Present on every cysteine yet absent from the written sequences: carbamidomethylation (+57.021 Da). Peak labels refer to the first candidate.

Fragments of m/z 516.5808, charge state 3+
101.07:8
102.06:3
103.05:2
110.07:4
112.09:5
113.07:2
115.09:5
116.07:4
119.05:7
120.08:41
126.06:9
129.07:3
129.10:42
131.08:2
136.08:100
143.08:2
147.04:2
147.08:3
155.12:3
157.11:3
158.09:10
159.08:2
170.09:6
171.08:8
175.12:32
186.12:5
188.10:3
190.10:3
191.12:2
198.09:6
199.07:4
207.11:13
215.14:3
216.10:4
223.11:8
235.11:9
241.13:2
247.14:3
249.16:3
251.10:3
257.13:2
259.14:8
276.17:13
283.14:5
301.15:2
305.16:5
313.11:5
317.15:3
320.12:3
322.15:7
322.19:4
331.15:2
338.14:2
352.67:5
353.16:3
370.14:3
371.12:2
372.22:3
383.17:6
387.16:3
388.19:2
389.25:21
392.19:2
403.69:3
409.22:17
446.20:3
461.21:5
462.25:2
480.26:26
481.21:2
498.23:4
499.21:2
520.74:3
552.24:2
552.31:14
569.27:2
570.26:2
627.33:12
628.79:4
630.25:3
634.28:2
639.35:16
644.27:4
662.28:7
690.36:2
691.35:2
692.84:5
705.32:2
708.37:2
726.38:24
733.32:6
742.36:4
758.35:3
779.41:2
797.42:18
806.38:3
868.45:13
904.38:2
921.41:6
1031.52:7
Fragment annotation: y1 (175.12), y2 (322.19), y3 (409.22), y4 (480.26), y5 (627.33), y6 (742.36), y10^2+ (628.79), y11^2+ (692.84), b5 (691.35), b6 (806.38), b6^2+ (403.69), b7 (921.41), b7^2+ (461.21), b9^2+ (570.26), y1-18 (157.11), y1-17 (158.09), y2-17 (305.16), y3-17 (392.19), y4-18 (462.25), b7-17 (904.38), Imm-E (102.06), Imm-R-17 (112.09), Imm-F (120.08), Imm-Y (136.08)
Likeliest peptide: YKRENDDFASFR
Confidence: confident
Could also be: nothing close
Molecular formula: C68H98N20O22 | Monoisotopic mass: 1546.7165 Da | Error: +2.7 ppm | Bonds covered: 9 of 11 | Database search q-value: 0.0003 | Source protein: Histidine-rich glycoprotein (hrg, A0A915VF08) | Species: Equus caballus

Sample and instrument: The material is from Equus caballus. Experimental condition: material: synovial fluid; extract: native (no depletion). Protein digestion was performed with trypsin. The instrument was Q Exactive.